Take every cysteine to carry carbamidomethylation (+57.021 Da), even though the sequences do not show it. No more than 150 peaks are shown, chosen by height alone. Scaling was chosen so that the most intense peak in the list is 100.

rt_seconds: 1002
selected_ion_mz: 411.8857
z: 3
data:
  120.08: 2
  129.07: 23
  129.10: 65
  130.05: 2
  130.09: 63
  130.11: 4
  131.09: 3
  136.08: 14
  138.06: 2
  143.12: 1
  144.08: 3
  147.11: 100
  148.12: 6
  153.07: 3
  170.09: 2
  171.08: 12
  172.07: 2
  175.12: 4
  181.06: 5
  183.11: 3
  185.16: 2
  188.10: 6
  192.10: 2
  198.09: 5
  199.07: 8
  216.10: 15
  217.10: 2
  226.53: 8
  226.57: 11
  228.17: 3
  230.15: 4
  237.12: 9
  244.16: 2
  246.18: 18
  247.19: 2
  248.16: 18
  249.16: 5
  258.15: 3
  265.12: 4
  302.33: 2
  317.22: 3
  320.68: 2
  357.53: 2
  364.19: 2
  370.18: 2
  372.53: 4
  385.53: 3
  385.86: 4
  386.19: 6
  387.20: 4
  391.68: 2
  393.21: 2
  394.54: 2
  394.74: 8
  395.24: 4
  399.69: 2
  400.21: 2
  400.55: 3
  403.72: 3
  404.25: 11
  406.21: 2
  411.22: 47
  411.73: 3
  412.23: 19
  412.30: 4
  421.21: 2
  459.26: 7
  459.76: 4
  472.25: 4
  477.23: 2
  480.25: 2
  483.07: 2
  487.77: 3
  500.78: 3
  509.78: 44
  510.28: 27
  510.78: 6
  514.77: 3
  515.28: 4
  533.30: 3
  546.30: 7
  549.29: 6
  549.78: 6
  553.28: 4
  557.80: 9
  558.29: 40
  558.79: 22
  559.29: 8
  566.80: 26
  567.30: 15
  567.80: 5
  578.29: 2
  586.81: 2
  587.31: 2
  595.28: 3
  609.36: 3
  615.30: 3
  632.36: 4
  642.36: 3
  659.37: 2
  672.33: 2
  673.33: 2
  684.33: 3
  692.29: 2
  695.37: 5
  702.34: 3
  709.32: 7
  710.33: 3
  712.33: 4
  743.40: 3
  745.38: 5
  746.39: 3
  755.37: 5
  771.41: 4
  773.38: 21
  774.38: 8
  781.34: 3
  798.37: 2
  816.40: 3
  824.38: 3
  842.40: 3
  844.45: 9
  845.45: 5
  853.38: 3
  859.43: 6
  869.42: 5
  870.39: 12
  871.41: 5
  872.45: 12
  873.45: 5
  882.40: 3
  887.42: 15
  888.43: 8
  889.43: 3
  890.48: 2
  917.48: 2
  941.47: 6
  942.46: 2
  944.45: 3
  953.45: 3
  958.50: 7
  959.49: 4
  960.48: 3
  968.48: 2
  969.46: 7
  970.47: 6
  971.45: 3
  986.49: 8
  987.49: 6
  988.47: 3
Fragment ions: 147.11 [y1 +K] | 246.18 [y2 +V] | 317.22 [y3 +A] | 404.25 [y4 +S] | 533.30 [y5 +E] | 632.36 [y6 +V] | 394.74 [y7++ +R] | 459.26 [y8++ +E] | 509.78 [y9++ +T] | 566.80 [y10++ +N] | 216.10 [b2 +TN] | 988.47 [b9] | 129.10 [y1-H2O] | 130.09 [y1-NH3] | 228.17 [y2-H2O] | 515.28 [y5-H2O] | 258.15 [y5-H2O++] | 500.78 [y9-H2O++] | 557.80 [y10-H2O++] | 558.29 [y10-NH3++] | 198.09 [b2-H2O] | 199.07 [b2-NH3] | 684.33 [b6-NH3] | 971.45 [b9-NH3] | 188.10 [a2] | 406.21 [p-NH3+++] | 387.20 [int. TER] | 130.11 [y1-H2O M+1] | 131.09 [y1-NH3 M+1] | 148.12 [y1 M+1] | 217.10 [b2 M+1] | 247.19 [y2 M+1] | 395.24 [y7++ M+1] | 459.76 [y8++ M+1] | 510.28 [y9++ M+1] | 510.78 [y9++ M+2] | 558.79 [y10-NH3++ M+1] | 559.29 [y10-NH3++ M+2] | 567.30 [y10++ M+1] | 567.80 [y10++ M+2]
Peptide candidates:
- TNTERVESAVK | secure
Formula: C50H88N16O20
Monoisotopic mass: 1232.6361 Da
Mass error: -0.7 ppm
Share of listed intensity explained: 50%
Protein: Hydrogenase, Fe-only (Ferpe_0292, H9UA90)
Location: 74-84
Taxon: Fervidobacterium pennivorans
Stretches of unproven order: none

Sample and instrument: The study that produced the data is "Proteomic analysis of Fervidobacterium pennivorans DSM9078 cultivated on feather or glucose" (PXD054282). The sample derives from Fervidobacterium pennivorans DSM 9078. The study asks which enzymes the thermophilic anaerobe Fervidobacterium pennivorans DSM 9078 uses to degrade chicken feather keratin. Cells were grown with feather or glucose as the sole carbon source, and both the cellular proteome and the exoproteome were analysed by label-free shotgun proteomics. Sample details: strain: DSM 9078; genome: CP003260. The peptides result from digestion with trypsin. Measurements were performed with Orbitrap Exploris 480 as the instrument.